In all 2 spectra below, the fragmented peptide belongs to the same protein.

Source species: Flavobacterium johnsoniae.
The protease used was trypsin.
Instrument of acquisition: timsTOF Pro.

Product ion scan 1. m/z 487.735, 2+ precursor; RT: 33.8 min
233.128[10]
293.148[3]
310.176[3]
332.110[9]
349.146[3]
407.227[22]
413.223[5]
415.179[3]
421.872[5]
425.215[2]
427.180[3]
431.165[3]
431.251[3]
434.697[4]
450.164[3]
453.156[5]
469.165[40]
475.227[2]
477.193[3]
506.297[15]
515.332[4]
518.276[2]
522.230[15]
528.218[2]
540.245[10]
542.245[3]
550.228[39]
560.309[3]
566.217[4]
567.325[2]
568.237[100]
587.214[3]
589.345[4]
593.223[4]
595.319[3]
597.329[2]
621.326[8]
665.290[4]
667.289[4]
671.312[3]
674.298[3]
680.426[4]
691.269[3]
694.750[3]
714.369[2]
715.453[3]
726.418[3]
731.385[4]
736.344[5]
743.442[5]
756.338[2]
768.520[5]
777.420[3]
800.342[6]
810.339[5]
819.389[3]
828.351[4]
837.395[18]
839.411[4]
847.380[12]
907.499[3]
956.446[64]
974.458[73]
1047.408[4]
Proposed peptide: HTDDVPYK (confidence 0.99)
Fragment annotation:
y2	310.176
y3	407.227
y4	506.297
y5	621.326
y6	736.344
y7	837.395
b4	469.165
b5	568.237
b6	665.290
b7	828.351
y2-NH3	293.148
y7-H2O	819.389
b5-H2O	550.228
b7-H2O	810.339
precursor	974.458
TDD internal	332.110
DDVP internal	427.180

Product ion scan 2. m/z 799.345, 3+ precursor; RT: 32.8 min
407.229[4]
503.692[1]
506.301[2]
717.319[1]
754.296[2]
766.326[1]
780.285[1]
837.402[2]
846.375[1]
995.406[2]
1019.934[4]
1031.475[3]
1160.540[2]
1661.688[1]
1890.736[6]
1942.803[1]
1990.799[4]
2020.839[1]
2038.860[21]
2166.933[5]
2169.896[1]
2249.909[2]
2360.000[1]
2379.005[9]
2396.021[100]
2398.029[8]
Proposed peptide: NDKPDFEC[Carbamidomethyl]MVEGHTDDVPYK (confidence 0.99)
Fragment annotation:
y3	407.229
y4	506.301
y7	837.402
y9	1031.475
y10	1160.540
y17	2038.860
y17 2+	1019.934
y18	2166.933
b6	717.319
b7	846.375
b8 2+	503.692
b16	1890.736
b17 2+	995.406
b19	2249.909
y14-H2O	1661.688
y17-H2O	2020.839
precursor	2396.021

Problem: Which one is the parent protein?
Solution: Chemotaxis protein MotB (SAMN05444388_11065, A0A1M5SNU0).

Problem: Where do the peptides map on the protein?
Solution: NDKPDFECMVEGHTDDVPYK (174-193), HTDDVPYK (186-193).

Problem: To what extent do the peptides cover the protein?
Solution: They account for 20 of the protein's 277 residues (7%).